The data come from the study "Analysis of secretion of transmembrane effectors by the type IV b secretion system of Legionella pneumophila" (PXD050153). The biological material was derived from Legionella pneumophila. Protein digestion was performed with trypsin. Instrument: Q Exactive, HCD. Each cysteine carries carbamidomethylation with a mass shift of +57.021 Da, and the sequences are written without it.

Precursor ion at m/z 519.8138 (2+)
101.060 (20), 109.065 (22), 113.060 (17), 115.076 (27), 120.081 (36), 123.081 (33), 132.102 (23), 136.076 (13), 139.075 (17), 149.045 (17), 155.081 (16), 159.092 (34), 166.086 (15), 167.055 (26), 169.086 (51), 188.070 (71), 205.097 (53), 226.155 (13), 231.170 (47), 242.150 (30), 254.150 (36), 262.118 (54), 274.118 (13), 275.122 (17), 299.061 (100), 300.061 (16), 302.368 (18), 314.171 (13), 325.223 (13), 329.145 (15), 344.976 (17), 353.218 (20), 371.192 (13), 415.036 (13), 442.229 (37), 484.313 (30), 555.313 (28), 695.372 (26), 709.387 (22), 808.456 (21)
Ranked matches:
1. LQEAIPGVVL (99%)
Intensity explained: 30%
Cleavages seen: 7 of 9
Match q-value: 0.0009
Order not fixed by the main ion series: L1-Q2, P6-G7
Matched peaks: 132.102 = y1 +L, 231.170 = y2 +V, 484.313 = y5 +PGV, 242.150 = b2 +LQ, 371.192 = b3 +E, 442.229 = b4 +A, 555.313 = b5 +I, 709.387 = b7 +PG, 808.456 = b8 +V, 254.150 = internal PGV, 314.171 = internal EAI, 329.145 = internal QEA, 353.218 = internal PGVV